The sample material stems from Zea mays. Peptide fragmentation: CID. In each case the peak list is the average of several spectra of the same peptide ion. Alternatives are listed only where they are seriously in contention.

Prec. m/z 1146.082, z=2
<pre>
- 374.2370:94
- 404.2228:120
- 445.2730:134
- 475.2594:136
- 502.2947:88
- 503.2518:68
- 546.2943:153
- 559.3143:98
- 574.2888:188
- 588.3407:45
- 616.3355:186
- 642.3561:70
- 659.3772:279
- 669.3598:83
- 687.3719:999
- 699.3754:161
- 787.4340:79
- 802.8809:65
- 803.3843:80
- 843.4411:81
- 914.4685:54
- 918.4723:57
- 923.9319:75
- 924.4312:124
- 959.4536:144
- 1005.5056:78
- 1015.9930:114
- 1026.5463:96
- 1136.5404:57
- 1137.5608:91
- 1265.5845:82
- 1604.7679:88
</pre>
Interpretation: FLIAGGGAPEIEMSMQLAAWAK
Certainty: confident, 99%
Explained intensity: 87%
Assigned peaks: b3 374.2370, y3 404.2228, b4 445.2730, y4 475.2594, b5 502.2947, y5 546.2943, b6 559.3143, a7 588.3407, b7 616.3355, y6-NH3 642.3561, y6 659.3772, b8-H2O 669.3598, b8 687.3719, y7 787.4340, y14 2+ 802.8809, y14 2+ M+1 803.3843, y8 918.4723, y18 2+ 923.9319, y18 2+ M+1 924.4312, y19 2+ 959.4536, y9 1005.5056, y20 2+ 1015.9930, b11 1026.5463, y10 1136.5404, precursor-NH3 2+ 1137.5608, y11 1265.5845, y14 1604.7679